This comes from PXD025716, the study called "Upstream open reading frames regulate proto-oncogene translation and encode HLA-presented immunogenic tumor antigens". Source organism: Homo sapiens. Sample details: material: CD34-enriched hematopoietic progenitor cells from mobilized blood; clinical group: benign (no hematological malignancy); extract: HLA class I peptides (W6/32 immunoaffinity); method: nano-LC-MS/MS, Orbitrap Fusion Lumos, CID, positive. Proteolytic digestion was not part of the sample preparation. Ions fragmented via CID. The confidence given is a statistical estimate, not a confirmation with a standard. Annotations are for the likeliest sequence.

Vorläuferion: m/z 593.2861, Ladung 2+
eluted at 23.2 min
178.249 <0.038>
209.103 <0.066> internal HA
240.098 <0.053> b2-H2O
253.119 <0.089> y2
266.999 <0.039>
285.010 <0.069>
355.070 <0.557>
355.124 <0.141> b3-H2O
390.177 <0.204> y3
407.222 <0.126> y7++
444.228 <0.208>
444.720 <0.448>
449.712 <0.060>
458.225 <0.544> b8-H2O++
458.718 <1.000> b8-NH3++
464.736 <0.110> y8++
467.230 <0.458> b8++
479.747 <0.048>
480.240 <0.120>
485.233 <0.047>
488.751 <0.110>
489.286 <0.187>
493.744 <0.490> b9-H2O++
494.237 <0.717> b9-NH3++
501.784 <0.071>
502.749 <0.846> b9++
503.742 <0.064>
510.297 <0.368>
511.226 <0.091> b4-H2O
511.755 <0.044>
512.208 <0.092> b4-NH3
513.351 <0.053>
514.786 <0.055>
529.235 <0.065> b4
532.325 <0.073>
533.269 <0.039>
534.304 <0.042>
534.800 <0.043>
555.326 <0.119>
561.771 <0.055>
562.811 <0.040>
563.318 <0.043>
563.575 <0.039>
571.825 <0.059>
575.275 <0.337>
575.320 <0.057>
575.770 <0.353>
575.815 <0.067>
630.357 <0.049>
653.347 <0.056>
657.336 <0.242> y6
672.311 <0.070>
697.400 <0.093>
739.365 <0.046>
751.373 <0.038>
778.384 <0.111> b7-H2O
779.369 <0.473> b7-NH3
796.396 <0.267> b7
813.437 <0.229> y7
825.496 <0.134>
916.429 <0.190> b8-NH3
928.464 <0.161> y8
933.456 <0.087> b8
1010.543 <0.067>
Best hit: QEDRPGLHAY
Match probability: 0.99
Monoisotopic mass: 1184.5574 Da; Error: +0.2 ppm; Matched intensity: 60%; Backbone bonds with an ion: 6 of 9; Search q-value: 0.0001; From protein: Lymphocyte-specific protein 1 (LSP1, P33241); Neutral mass: 1184.558 Da